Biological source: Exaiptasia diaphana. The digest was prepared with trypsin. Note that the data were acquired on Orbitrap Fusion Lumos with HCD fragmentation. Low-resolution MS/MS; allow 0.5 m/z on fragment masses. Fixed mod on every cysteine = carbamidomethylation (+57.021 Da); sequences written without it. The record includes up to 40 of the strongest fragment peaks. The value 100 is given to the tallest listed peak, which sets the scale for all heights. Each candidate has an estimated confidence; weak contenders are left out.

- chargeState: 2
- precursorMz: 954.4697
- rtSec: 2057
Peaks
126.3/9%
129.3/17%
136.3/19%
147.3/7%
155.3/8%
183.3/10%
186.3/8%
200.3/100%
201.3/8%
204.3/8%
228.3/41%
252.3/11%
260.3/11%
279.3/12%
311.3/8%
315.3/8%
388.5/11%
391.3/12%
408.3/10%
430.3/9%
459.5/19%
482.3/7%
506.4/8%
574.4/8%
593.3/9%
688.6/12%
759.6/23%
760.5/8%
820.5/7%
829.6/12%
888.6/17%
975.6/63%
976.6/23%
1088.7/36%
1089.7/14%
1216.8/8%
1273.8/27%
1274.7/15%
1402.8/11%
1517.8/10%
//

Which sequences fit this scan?
NIYDEGQISEANDAKLK, 99%

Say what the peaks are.
y1 = 147.3, y2 = 260.3, y3 = 388.5, y4 = 459.5, y5 = 574.4, y6 = 688.6, y7 = 759.6, y8 = 888.6, y9 = 975.6, y10 = 1088.7, y11 = 1216.8, y12 = 1273.8, y13 = 1402.8, y14 = 1517.8, b2 = 228.3, b3 = 391.3, b4 = 506.4, b7 = 820.5, a2 = 200.3, immonium Y = 136.3, y7+i = 760.5, y9+i = 976.6, y10+i = 1089.7, y12+i = 1274.7

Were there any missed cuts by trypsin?
1 altogether: after K15.

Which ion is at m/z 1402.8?
m/z 1402.8 is labelled y13, which refers to the last 13 residues (EGQISEANDAKLK), charge 1+.